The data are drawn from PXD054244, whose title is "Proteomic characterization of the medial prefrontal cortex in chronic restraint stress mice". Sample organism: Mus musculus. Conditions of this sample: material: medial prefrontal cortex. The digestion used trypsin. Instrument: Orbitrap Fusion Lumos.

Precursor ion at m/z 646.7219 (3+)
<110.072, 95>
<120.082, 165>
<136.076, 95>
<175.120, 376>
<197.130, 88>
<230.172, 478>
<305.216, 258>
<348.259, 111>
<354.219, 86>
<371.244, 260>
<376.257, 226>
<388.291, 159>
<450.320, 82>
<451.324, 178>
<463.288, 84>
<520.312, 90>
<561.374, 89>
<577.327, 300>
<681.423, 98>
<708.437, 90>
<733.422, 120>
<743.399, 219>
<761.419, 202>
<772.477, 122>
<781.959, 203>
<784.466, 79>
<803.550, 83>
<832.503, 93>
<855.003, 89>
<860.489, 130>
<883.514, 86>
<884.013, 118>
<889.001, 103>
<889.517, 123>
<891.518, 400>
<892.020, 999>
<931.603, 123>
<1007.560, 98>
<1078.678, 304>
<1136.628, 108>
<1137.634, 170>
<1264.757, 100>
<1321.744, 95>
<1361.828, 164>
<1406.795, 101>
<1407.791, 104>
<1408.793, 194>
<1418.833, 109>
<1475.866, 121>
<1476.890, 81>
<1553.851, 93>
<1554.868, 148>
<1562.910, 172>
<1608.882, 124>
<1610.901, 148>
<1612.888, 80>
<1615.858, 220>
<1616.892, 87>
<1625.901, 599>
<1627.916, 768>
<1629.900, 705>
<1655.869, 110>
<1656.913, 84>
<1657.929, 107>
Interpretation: [+304.2071]-ASGGPSVFQK[+304.2071]PVR
Est. probability: 0.99
Chemical formula: C75[13C]14H146N20[15N]4O23; Calculated mass: 1937.1344 Da; Share of listed intensity explained: 36%; Bond coverage: 11 of 12; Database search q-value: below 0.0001; Source protein: Serine/threonine-protein kinase BRSK1 (Brsk1, Q5RJI5); Location: 650-662; Neutral mass: 1937.144 Da; Residues the ladder does not order: P11-V12
Peak labels: 120.08 [Imm-F]; 175.12 [y1+]; 305.22 [cleaved tag]; 348.26 [a1+]; 354.22 [y3-NH3+]; 371.24 [y3+]; 376.26 [b1+]; 463.29 [b2+]; 520.31 [b3+]; 577.33 [b4+]; 681.42 [y9++]; 733.42 [a6+]; 743.40 [b6-H2O+]; 761.42 [b6+]; 781.96 [y12++]; 784.47 [b10++]; 803.55 [y4+]; 860.49 [b7+]; 931.60 [y5+]; 1007.56 [b8+]; 1078.68 [y6+]; 1264.76 [y8+]; 1361.83 [y9+]; 1418.83 [y10+]; 1475.87 [y11+]; 1562.91 [y12+]